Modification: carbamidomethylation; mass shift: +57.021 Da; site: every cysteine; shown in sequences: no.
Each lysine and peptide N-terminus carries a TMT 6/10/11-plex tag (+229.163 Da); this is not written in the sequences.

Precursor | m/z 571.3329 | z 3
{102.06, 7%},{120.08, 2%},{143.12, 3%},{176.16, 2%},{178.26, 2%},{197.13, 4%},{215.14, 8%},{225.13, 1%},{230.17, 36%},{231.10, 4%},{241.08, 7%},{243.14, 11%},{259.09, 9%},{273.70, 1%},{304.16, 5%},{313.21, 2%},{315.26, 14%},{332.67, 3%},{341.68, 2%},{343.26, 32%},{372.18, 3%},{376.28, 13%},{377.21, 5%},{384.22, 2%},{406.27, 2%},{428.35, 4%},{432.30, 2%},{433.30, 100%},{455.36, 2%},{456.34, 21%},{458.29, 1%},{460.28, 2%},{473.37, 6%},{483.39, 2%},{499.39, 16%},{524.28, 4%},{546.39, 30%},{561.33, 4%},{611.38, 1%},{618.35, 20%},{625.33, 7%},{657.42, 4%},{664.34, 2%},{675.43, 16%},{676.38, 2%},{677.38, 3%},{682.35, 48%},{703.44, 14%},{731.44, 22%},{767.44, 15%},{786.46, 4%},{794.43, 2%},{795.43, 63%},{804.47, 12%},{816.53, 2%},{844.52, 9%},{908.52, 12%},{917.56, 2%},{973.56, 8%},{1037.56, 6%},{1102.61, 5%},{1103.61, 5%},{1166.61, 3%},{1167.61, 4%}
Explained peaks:
y2 433.30
b5 795.43
b4 682.35
intact tag 230.17
y3 546.39
b5-CH4SO 731.44
b4-CH4SO 618.35
y4 675.43
a5 767.44
y1 376.28
b6 908.52
y5 804.47
int. IE 243.14
b6-CH4SO 844.52
int. EE 259.09
int. IE-CO 215.14
b7-CH4SO 973.56
b3 625.33
int. EE-H2O 241.08
imm. E 102.06
b7 1037.56
b8-CH4SO isotope 1103.61
b8-CH4SO 1102.61
b1 377.21
y5-H2O 786.46
b8 isotope 1167.61
b3-CH4SO 561.33
int. EE-CO 231.10
b2 524.28
y4-H2O 657.42
b8 1166.61
int. IEE 372.18
b4-H2O 664.34
b2-CH4SO 460.28
imm. F 120.08
y6 917.56
int. IE-H2O 225.13
y3^2 273.70
Leading candidate: M[Oxidation]FTGIIEELGK
Probability: 0.99
Modified residues: oxidation on M1
Chemical formula: C72[13C]8H132N14[15N]2O22S
Monoisotopic mass: 1710.9632 Da
Precursor error: +8.0 ppm
Cleavages seen: 10 of 10
Measured neutral mass: 1710.977 Da

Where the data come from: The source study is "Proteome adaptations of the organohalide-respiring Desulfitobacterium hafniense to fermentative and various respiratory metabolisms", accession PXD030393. Species of origin: Desulfitobacterium hafniense DCB-2. Sample conditions: strain: DCB-2; material: cells; extract: OFF-Gel peptide fraction; fraction: 02. Proteolytic enzyme: trypsin. Measured on Orbitrap Fusion Lumos (HCD).